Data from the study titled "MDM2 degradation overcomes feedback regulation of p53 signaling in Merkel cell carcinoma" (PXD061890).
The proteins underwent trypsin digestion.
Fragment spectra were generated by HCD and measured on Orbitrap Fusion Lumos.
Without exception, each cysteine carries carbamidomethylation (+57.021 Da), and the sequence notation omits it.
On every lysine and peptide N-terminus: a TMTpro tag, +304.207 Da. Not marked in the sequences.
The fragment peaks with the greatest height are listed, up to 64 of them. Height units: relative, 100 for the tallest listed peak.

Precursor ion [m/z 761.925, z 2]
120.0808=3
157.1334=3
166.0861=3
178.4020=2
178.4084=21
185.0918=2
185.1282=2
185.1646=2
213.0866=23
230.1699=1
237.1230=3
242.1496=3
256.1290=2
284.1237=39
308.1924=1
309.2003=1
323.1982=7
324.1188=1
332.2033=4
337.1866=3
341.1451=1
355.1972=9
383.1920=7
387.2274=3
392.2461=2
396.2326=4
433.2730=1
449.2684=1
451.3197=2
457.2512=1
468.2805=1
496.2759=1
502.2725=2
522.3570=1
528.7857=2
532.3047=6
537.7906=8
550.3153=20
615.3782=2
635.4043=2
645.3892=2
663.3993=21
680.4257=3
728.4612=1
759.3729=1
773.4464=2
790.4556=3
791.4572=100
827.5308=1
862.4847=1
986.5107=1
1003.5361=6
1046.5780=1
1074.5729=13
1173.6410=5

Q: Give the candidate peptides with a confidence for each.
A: SGTLQPDAVLAF
Assignment confidence: high
Competing matches: -

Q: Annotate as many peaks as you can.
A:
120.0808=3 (imm. F)
157.1334=3 (LA-28 internal)
166.0861=3 (y1)
178.4020=2 (none)
178.4084=21 (none)
185.0918=2 (PD-28 internal)
185.1282=2 (LA internal)
185.1646=2 (none)
213.0866=23 (PD internal)
230.1699=1 (none)
237.1230=3 (y2)
242.1496=3 (LQ internal)
256.1290=2 (none)
284.1237=39 (PDA internal)
308.1924=1 (none)
309.2003=1 (none)
323.1982=7 (none)
324.1188=1 (none)
332.2033=4 (none)
337.1866=3 (none)
341.1451=1 (QPD internal)
355.1972=9 (none)
383.1920=7 (PDAV internal)
387.2274=3 (none)
392.2461=2 (b1)
396.2326=4 (none)
433.2730=1 (none)
449.2684=1 (b2)
451.3197=2 (none)
457.2512=1 (none)
468.2805=1 (none)
496.2759=1 (PDAVL internal)
502.2725=2 (none)
522.3570=1 (none)
528.7857=2 (none)
532.3047=6 (b3-18)
537.7906=8 (none)
550.3153=20 (b3)
615.3782=2 (none)
635.4043=2 (a4)
645.3892=2 (b4-18)
663.3993=21 (b4)
680.4257=3 (none)
728.4612=1 (none)
759.3729=1 (none)
773.4464=2 (b5-18)
790.4556=3 (none)
791.4572=100 (b5)
827.5308=1 (none)
862.4847=1 (none)
986.5107=1 (b7-17)
1003.5361=6 (b7)
1046.5780=1 (a8)
1074.5729=13 (b8)
1173.6410=5 (b9)

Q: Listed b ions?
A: b1, b2, b3, b4, b5, b7, b8 and b9.

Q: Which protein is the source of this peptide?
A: F-box/LRR-repeat protein 18 (FBXL18, Q96ME1), residues 625 to 636.